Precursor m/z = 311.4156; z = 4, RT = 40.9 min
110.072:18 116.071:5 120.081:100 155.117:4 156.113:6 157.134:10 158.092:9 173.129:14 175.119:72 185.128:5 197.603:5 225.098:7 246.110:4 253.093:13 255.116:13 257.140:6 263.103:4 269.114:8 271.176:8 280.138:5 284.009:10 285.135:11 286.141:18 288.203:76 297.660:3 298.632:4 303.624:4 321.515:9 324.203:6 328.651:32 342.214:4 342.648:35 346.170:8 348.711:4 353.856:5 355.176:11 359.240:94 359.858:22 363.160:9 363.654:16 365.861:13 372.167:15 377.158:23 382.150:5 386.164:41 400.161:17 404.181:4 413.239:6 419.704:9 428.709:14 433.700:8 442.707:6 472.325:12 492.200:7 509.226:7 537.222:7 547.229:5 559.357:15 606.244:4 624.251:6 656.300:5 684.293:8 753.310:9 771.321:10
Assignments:
175.119	y(1) +R
288.203	y(2) +I
359.240	y(3) +A
472.325	y(4) +L
559.357	y(5) +S
348.711	y(6)(2+) +H
365.861	y(9)(3+) +DHF
263.103	b(2) +FD
400.161	b(3) +H
547.229	b(4) +F
684.293	b(5) +H
342.648	b(5)(2+)
771.321	b(6) +S
386.164	b(6)(2+)
442.707	b(7)(2+) +L
158.092	y(1)-17
271.176	y(2)-17
342.214	y(3)-17
413.239	y(7)-18(2+)
382.150	b(3)-18
753.310	b(6)-18
377.158	b(6)-18(2+)
433.700	b(7)-18(2+)
372.167	a(3)
157.134	int. LA-28
185.128	int. LA
225.098	int. HS
253.093	int. DH
257.140	int. HF-28
285.135	int. HF
509.226	int. HFHS
537.222	int. DHFH
110.072	imm. H
120.081	imm. F
Top candidate: FDHFHSLAIR
Reliability: firm, 99%
From protein: RNA 5'-monophosphate methyltransferase (BCDIN3D, Q7Z5W3) | Protein positions: 218-227 | Residues whose order the peaks leave open: none

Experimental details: Species sampled: Homo sapiens. MS2 fragmentation method: HCD.